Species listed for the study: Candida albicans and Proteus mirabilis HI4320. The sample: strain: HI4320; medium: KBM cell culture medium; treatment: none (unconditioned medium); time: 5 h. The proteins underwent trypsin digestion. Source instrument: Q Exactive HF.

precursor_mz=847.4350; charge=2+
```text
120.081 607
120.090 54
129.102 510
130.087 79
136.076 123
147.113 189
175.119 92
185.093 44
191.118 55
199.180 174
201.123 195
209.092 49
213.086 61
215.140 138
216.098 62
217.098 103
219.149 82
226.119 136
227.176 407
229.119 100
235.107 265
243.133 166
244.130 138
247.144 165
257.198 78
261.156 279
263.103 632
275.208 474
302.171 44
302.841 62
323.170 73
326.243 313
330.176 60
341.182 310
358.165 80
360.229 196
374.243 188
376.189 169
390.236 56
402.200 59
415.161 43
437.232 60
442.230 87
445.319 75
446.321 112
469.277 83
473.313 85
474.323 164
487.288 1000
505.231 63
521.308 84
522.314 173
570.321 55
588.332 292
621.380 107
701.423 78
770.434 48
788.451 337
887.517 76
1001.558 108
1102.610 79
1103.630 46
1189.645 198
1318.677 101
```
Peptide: FDIESTNVSLTPDKK, 0.99
Modified residues: none; Monoisotopic mass: 1692.8570 Da; Precursor error: -0.9 ppm; Bonds covered: 13 of 14; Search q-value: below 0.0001; Taxon: Proteus mirabilis; Measured neutral mass: 1692.855 Da; Order not fixed by the main ion series: F1-D2
Fragment assignments:
487.29: y4
263.10: b2
120.08: imm F
129.10: y1-H2O
275.21: y2
788.45: y7
341.18: internal PDK
588.33: y5
235.11: a2
1189.65: y11
201.12: internal SL
147.11: y1
376.19: b3
243.13: internal IE
215.14: internal LT
244.13: internal DK
1001.56: y9
1318.68: y12
229.12: internal DI
442.23: internal TPDK
469.28: y4-H2O
130.09: y1-NH3
1102.61: y10
701.42: y6
257.20: y2-H2O
887.52: y8
505.23: b4
216.10: internal TN
213.09: internal PD
402.20: internal STNV
390.24: y3
570.32: y5-H2O
770.43: y7-H2O
185.09: internal PD-CO
302.17: internal SLT